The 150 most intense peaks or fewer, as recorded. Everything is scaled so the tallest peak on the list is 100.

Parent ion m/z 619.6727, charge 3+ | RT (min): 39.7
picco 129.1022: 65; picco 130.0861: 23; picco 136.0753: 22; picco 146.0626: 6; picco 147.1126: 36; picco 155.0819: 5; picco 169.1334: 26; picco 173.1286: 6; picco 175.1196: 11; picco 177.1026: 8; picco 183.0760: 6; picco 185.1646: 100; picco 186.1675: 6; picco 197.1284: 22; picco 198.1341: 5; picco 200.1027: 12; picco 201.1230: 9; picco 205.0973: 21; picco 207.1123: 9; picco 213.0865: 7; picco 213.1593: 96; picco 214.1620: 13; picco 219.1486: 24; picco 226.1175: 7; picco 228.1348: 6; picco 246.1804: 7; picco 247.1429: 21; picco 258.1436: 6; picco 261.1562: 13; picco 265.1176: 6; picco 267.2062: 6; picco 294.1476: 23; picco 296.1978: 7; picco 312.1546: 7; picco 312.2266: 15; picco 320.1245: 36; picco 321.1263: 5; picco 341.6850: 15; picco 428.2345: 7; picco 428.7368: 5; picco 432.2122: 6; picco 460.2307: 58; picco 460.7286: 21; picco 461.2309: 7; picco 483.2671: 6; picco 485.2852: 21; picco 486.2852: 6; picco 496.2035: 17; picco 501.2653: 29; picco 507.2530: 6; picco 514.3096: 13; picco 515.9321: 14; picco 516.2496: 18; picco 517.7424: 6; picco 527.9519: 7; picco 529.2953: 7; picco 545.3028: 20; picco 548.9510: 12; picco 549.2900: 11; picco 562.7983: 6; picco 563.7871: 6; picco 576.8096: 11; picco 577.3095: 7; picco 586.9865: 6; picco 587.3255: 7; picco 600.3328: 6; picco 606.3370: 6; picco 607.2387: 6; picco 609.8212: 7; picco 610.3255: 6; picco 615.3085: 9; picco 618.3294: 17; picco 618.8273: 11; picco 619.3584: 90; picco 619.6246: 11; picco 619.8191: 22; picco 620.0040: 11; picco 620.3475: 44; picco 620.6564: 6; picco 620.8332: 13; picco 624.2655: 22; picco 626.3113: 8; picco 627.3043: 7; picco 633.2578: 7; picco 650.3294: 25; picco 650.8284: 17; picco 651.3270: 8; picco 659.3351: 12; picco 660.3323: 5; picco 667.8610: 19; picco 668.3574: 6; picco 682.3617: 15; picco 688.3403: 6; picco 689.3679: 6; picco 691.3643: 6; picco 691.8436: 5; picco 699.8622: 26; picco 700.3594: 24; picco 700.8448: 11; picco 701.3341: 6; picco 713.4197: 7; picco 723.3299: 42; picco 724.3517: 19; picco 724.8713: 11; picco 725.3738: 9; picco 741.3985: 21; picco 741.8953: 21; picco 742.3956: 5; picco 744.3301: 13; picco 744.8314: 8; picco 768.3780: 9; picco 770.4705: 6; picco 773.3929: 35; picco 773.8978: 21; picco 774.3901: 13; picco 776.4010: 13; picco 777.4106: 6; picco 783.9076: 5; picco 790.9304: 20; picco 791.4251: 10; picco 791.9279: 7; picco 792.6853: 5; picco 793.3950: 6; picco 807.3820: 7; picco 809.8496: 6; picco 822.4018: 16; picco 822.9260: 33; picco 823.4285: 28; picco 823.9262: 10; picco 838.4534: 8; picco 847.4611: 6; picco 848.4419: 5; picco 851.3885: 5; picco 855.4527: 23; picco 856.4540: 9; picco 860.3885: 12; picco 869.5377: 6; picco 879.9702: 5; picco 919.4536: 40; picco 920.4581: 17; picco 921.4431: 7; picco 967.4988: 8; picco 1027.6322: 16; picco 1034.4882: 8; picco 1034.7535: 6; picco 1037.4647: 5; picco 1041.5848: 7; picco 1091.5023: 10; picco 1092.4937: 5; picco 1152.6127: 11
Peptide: VLVFVM[Oxidation]GKEGVHGGGLNK, confident, 99%
PTMs: oxidation on M6
Formula: C83H137N23O23S
Calculated mass: 1855.9978 Da
Error: -0.8 ppm
Cleavages seen: 11 of 17
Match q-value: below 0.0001
Taxon: Homo sapiens
Stretches of unproven order: V1-L2, G7-K8, G10-V11, G13-L16
Annotation: 129.1022 [y(1)-H2O] | 130.0861 [y(1)-NH3] | 147.1126 [y(1)] | 185.1646 [a(2)] | 186.1675 [a(2) M+1] | 213.1593 [b(2)] | 214.1620 [b(2) M+1] | 228.1348 [internal-GGL] | 261.1562 [y(2)] | 312.2266 [b(3)] | 341.6850 [y(7)++] | 515.9321 [y(15)+++] | 545.3028 [y(6)] | 576.8096 [y(12)++] | 577.3095 [y(12)++ M+1] | 618.3294 [y(13)-CH4SO++] | 618.8273 [y(13)-CH4SO++ M+1] | 650.3294 [y(13)++] | 650.8284 [y(13)++ M+1] | 651.3270 [y(13)++ M+2] | 667.8610 [y(14)-CH4SO++] | 668.3574 [y(14)-CH4SO++ M+1] | 682.3617 [y(7)] | 699.8622 [y(14)++] | 700.3594 [y(14)++ M+1] | 741.3985 [y(15)-CH4SO++] | 741.8953 [y(15)-CH4SO++ M+1] | 742.3956 [y(15)-CH4SO++ M+2] | 773.3929 [y(15)++] | 773.8978 [y(15)++ M+1] | 790.9304 [y(16)-CH4SO++] | 791.4251 [y(16)-CH4SO++ M+1] | 791.9279 [y(16)-CH4SO++ M+2] | 822.9260 [y(16)++] | 823.4285 [y(16)++ M+1] | 823.9262 [y(16)++ M+2] | 838.4534 [y(9)] | 967.4988 [y(10)] | 1152.6127 [y(12)]
Looks chimeric with: FGDPVVQSDM[Oxidation]K (2+), giving 205.0973 [b(2)] | 294.1476 [y(2)] | 320.1245 [b(3)] | 496.2035 [y(4)] | 624.2655 [y(5)] | 723.3299 [y(6)] | 822.4018 [y(7)] | 919.4536 [y(8)] | 1034.4882 [y(9)] | 1091.5023 [y(10)]

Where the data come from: The sample material stems from Homo sapiens. Recorded for this sample: strain: HEK293; material: cell lysate; extract: GFP-Trap affinity pull-down. The protease here was trypsin. Measured on Q Exactive HF-X (HCD).